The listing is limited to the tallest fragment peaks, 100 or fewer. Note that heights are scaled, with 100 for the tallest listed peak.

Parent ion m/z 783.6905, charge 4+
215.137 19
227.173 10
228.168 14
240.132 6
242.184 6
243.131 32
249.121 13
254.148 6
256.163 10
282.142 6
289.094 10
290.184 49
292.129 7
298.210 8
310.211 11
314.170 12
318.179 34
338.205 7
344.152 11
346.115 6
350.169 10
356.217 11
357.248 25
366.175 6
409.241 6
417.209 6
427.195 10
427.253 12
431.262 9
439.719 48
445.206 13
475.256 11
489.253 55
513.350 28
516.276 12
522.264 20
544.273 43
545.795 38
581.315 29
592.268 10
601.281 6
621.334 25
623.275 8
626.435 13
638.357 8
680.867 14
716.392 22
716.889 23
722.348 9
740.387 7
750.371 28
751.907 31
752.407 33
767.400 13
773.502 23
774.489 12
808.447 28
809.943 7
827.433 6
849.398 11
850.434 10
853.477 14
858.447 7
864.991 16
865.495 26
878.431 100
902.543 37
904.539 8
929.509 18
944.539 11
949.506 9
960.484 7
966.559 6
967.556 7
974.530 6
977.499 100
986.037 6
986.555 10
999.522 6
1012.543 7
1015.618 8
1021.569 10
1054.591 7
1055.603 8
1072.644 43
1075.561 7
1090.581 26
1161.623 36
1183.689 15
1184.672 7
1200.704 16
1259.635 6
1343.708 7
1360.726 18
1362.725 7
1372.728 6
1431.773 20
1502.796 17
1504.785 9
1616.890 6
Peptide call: [Carbamidomethyl]-VVEHVEQVLAIELLAAC[Carbamidomethyl]QGIEFLRPLK
Assignment confidence: possible
Lower-ranked matches: VVEH[Carbamidomethyl]VEQVLAIELLAAC[Carbamidomethyl]QGIEFLRPLK (unlikely)
Observed mass: 3130.733 Da
Matched peaks, taking the likeliest candidate:
878.431: b7
977.499: b8
489.253: b8^2
439.719: b7^2
1072.644: y9
545.795: b9^2
902.543: y7
1161.623: b10
752.407: y13^2 13C
243.131: internal IE
751.907: y13^2
581.315: b10^2
750.371: b6
513.350: y4
808.447: y14^2
1090.581: b9
865.495: y15^2 13C
357.248: y3
621.334: b5
773.502: y6
716.889: y12^2 13C
716.392: y12^2
522.264: b4
1431.773: y12
215.137: internal IE-CO
929.509: y16^2
1360.726: y11
1502.796: y13
1200.704: y10
864.991: y15^2
1183.689: y10-NH3
680.867: y11^2
228.168: a2
626.435: y5
314.170: internal AIE
427.253: internal LAIE
356.217: internal IEL
289.094: internal C[Carbamidomethyl]Q
1021.569: y18^2
227.173: internal LL
256.163: b2
850.434: a7
949.506: a8
1055.603: y9-NH3
1015.618: y8
298.210: internal LAI
960.484: b8-NH3
1343.708: y11-NH3
338.205: internal IEL-H2O
366.175: internal VEH
242.184: y2-H2O
346.115: internal C[Carbamidomethyl]QG

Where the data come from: enzyme=trypsin. Fragmentation: HCD.